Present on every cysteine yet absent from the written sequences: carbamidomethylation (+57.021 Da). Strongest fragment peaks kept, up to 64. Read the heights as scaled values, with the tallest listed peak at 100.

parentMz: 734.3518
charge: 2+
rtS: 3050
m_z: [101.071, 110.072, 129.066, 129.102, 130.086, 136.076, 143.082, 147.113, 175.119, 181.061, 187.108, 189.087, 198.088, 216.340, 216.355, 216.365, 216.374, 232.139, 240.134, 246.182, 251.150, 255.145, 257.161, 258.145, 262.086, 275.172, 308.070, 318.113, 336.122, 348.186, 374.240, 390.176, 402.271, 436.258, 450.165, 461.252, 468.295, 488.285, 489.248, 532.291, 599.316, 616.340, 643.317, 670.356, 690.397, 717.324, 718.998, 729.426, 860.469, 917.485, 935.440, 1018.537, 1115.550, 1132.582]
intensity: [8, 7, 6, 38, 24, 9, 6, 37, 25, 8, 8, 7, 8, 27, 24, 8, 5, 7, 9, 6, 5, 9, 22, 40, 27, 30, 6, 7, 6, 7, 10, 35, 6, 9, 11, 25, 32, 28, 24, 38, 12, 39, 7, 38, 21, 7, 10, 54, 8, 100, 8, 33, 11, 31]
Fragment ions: 147.113: y1, 275.172: y2, 374.240: y3, 488.285: y4, 616.340: y5, 729.426: y6, 860.469: y7, 917.485: y8, 1018.537: y9, 1132.582: y10, 189.087: b2, 336.122: b3, 450.165: b4, 129.102: y1-H2O, 130.086: y1-NH3, 257.161: y2-H2O, 258.145: y2-NH3, 599.316: y5-NH3, 1115.550: y10-NH3, 318.113: b3-H2O, 262.086: internal-M[Oxidation]N, 101.071: imm. Q
Match: TSM[Oxidation]NTGMIQNVQK
Estimated confidence: 0.99
Other possibilities: none
Modifications: oxidation on M3
Share of listed intensity explained: 57%
Bonds covered: 11 of 12
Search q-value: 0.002
Measured neutral mass: 1466.689 Da
Peptide ends: one end was not made by the enzyme
Order not shown by the fragments: T1-S2

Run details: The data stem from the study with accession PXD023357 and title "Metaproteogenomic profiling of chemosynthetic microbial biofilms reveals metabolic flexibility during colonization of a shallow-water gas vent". Recorded for this sample: organism: microbial mat metagenome (Epsilon- and Gammaproteobacteria); material: filamentous microbial biofilm; setting: shallow-water marine gas vent, about 3 m depth; extract: total protein, Laemmli buffer and urea, in-gel trypsin digest; method: label-free nanoLC-MS/MS, C18, Q Exactive HF, data-dependent acquisition. Protease: trypsin.